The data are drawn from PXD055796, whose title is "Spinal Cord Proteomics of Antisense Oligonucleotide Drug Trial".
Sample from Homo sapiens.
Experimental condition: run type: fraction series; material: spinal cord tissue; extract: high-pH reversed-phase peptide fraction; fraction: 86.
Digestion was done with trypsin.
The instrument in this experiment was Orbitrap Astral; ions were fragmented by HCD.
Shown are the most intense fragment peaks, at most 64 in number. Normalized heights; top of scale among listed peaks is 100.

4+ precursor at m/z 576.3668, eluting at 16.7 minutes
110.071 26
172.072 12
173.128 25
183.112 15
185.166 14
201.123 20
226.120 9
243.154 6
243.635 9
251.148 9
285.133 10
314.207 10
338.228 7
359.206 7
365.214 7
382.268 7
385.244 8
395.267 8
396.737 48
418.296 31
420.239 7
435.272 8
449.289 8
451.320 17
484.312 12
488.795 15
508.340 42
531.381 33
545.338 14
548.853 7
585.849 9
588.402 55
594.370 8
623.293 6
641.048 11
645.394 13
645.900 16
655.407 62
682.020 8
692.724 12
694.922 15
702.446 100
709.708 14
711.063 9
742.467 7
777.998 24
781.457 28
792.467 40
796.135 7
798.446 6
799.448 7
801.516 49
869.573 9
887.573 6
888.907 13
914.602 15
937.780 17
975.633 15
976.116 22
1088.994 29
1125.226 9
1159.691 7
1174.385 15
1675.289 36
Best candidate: [TMTpro]-LLGNVLVTVLAIHFGK[TMTpro]
Est. probability: 0.99
Modified residues: a TMTpro tag on the N-terminus and a TMTpro tag on K16; Chemical formula: C97[13C]14H186N22[15N]4O25; Mass error: -2.3 ppm; Share of listed intensity explained: 62%; Bond coverage: 13 of 15; Observed mass: 2301.438 Da
Ion assignments:
110.071 → immonium H
172.072 → int. GN
173.128 → int. VT-CO
183.112 → int. VT-H2O
201.123 → int. VT
251.148 → int. IH
285.133 → int. HF
314.207 → int. LVT
385.244 → int. TVLA
396.737 → y4^2
418.296 → b1
435.272 → int. LAIH
451.320 → y1
488.795 → y6^2
508.340 → y2
531.381 → b2
545.338 → y7^2
588.402 → b3
645.394 → y9^2
645.900 → y9^2 iso1
655.407 → y3
694.922 → y10^2
702.446 → b4
742.467 → y11-H2O^2
792.467 → y4
801.516 → b5
914.602 → b6